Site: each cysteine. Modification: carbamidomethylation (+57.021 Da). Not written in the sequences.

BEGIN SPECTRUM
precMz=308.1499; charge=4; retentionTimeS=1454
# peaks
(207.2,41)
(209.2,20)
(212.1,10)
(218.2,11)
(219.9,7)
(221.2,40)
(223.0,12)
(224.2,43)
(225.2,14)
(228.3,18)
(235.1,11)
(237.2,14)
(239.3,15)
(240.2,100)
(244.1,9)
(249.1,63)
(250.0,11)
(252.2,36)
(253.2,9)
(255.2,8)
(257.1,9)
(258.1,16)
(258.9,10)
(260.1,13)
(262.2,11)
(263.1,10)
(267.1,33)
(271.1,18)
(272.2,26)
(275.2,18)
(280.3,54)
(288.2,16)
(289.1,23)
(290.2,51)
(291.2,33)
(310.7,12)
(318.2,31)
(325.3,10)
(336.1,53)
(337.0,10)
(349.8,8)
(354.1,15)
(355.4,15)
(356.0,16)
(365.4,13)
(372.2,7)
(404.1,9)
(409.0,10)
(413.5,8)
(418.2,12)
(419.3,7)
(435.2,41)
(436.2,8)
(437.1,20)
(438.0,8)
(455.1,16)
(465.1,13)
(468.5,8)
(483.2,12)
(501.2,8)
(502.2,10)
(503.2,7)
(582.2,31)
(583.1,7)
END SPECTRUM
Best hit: FEHSFFCKK
How sure: probable, 95%
Not ruled out: n/a
Formula: C58H80N14O14S
Organism: Bacillus subtilis
Measured neutral mass: 1228.570 Da
Peak labels:
a2 249.1
y2 275.2
y5^2+ 365.4
y3 435.2
y3 isotope 436.2
b4 501.2
y4 582.2
y4 isotope 583.1

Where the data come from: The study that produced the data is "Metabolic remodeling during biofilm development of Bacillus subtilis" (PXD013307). The sample was taken from Bacillus subtilis subsp. subtilis NCIB 3610 = ATCC 6051 = DSM 10. Recorded for this sample: strain: NCIB 3610; material: pellicle biofilm cells; time: 32 h. Peptides were produced with trypsin as the protease. Precursor fragmentation: HCD. Fragments were measured at unit resolution, so match them within 0.5 m/z.